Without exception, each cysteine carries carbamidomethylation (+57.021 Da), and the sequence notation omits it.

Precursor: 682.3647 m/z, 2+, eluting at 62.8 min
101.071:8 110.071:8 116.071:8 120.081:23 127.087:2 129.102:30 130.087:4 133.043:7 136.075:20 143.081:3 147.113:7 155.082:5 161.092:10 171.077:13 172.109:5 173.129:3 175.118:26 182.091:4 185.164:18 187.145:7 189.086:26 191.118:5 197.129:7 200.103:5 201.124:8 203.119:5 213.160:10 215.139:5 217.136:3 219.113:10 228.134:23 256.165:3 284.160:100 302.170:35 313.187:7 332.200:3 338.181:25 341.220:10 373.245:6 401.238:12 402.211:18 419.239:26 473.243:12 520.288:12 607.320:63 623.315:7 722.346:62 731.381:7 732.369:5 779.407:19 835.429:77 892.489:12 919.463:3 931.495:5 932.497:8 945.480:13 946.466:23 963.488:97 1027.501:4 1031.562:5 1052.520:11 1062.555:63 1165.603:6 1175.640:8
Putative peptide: STIVQIDSTPFR, high
Chemical formula: C60H98N16O20 | Share of listed intensity explained: 75% | Order taken from the database: S1-T2, P10-F11
Ions assigned:
  175.118 y1
  419.239 y3
  520.288 y4
  607.320 y5
  722.346 y6
  835.429 y7
  963.488 y8
  1062.555 y9
  1175.640 y10
  189.086 b2
  302.170 b3
  401.238 b4
  945.480 b9
  402.211 y3-NH3
  946.466 y8-NH3
  473.243 y8-H2O^2+
  171.077 b2-H2O
  284.160 b3-H2O
  161.092 a2
  373.245 a4
  185.164 IV-CO internal
  187.145 TI-CO internal
  197.129 TI-H2O internal
  213.160 IV internal
  215.139 TI internal
  228.134 VQ internal
  341.220 IVQ internal
  101.071 imm(Q)
  120.081 imm(F)
Likely interfering peptide: QALCIGVAVDYR [z=2] - b2 200.103, b3 313.187, y2 338.181, y5 623.315, y7 779.407, y8 892.489, y9 1052.520, y10 1165.603

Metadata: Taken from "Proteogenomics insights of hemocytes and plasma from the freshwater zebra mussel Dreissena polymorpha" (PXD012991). Organism(s): Dreissena polymorpha. Proteins were proteolysed with trypsin. MS/MS acquired on Q Exactive.